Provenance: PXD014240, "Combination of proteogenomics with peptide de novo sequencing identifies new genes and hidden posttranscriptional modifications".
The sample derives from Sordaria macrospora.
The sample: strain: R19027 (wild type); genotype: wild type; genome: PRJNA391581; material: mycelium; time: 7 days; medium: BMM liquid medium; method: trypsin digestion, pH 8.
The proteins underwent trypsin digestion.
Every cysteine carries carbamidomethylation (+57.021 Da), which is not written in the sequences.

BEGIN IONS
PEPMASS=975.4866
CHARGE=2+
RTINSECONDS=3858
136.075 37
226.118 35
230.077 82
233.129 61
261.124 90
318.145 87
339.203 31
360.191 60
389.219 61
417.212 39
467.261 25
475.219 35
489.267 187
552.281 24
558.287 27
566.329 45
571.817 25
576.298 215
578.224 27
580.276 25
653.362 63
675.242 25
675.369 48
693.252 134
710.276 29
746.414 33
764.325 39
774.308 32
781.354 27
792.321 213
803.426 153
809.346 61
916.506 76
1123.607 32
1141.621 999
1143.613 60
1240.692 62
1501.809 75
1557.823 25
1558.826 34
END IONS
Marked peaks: immonium Y (136.075) | int. PQ (226.118) | b2 (230.077) | int. PY-CO (233.129) | int. PY (261.124) | int. YGP (318.145) | int. PQI (339.203) | int. PYV (360.191) | int. GPYV (417.212) | int. PQIGA (467.261) | y5 (489.267) | y6-H2O (558.287) | int. PQIGAV (566.329) | y6 (576.298) | y7 (675.369) | b6-NH3 (693.252) | b6 (710.276) | a7 (781.354) | b7-NH3 (792.321) | y9 (803.426) | b7 (809.346) | y10 (916.506) | y12-H2O (1123.607) | y12 (1141.621) | y13 (1240.692) | y16 (1557.823) | y16 iso1 (1558.826)
Call: DNYGPYVPQIGAVSPSTGK (99%)
Modified residues: none
Elemental formula: C87H132N22O29
Theoretical neutral mass: 1948.9531 Da
Precursor mass error: +2.9 ppm
Cleavages seen: 9 of 18
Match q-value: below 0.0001
Taxon: Sordaria macrospora
Precursor neutral mass: 1948.959 Da
Order not shown by the fragments: D1-N2, G4-Y6, P8-Q9, G11-A12, P15-K19